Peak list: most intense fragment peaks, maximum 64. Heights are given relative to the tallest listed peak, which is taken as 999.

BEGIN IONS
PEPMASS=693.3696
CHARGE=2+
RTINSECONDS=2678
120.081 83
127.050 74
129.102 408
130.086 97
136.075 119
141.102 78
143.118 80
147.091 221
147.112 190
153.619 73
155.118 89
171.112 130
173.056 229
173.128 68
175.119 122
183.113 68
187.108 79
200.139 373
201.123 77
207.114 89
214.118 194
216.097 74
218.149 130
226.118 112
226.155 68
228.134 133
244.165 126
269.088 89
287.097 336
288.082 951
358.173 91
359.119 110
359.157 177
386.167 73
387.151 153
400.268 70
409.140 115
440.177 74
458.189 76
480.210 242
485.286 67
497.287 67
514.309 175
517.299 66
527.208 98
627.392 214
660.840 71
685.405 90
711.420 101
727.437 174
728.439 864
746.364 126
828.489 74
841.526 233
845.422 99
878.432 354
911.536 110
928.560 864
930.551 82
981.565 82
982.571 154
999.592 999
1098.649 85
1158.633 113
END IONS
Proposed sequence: DGN(+0.98)VASITLNRPK
Certainty: 98%
Modifications: deamidation on N3; Molecular formula: C58H100N18O21; Monoisotopic mass: 1384.7310 Da; Precursor mass error: -4.6 ppm; Share of listed intensity explained: 66%; Bonds covered: 11 of 12; Observed mass: 1384.725 Da
Peak identities: 129.102: y1-H2O, 130.086: y1-NH3, 143.118: int. VA-CO, 147.112: y1, 171.112: int. VA, 173.056: b2, 173.128: int. SI-CO, 183.113: int. SI-H2O, 200.139: int. LN-CO, 201.123: int. SI, 226.155: y2-H2O, 228.134: int. LN, 244.165: y2, 288.082: b3, 359.157: a4, 387.151: b4, 400.268: y3, 440.177: b5-H2O, 458.189: b5, 485.286: int. TLNR, 497.287: y4-NH3, 514.309: y4, 527.208: b6-H2O, 627.392: y5, 711.420: y6-NH3, 728.439: y6, 841.526: y7, 911.536: y8-NH3, 928.560: y8, 982.571: y9-NH3, 999.592: y9, 1098.649: y10

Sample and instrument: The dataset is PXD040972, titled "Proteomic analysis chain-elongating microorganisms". Recorded for this sample: organism: Clostridium kluyveri-dominated enrichment culture; material: cell pellet; medium: mineral medium. Proteins were subjected to digestion with trypsin. Acquired on Q Exactive with HCD.